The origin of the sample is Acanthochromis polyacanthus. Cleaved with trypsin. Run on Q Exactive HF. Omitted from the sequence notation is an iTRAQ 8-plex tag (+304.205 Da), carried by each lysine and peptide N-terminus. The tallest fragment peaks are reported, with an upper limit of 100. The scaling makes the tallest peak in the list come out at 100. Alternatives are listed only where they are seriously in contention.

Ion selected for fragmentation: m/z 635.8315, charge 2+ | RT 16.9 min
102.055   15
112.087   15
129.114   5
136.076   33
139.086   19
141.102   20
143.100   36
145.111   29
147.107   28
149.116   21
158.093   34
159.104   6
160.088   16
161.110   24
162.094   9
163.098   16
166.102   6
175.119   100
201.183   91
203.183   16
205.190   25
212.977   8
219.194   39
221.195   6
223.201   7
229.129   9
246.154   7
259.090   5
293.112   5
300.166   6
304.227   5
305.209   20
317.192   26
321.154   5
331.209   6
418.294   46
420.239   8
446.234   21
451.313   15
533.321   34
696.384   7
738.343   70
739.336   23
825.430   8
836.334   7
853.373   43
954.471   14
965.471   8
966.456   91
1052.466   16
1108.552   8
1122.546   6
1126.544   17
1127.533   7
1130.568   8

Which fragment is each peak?
175.119 is y(1) +R, 246.154 is y(2) +A, 317.192 is y(3) +A, 446.234 is y(4) +E, 738.343 is y(6) +YE, 853.373 is y(7) +D, 418.294 is b(1) +I, 533.321 is b(2) +D, 696.384 is b(3) +Y, 825.430 is b(4) +E, 954.471 is b(5) +E, 158.093 is y(1)-NH3, 229.129 is y(2)-NH3, 300.166 is y(3)-NH3, 836.334 is y(7)-NH3, 102.055 is imm E, 112.087 is imm R-NH3, 129.114 is imm R, 136.076 is imm Y, 305.209 is tag ion

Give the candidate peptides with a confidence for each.
IDYEEAAR, probability 99%

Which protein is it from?
Guanine nucleotide-binding protein G(i) subunit alpha-2 (A0A3Q1G8N1), residues 93 to 100.

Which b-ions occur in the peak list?
b1, b2, b3, b4 and b5.

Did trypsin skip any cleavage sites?
Zero missed sites.

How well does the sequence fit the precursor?
Error in ppm: -1.8 (calculated m/z 635.8327).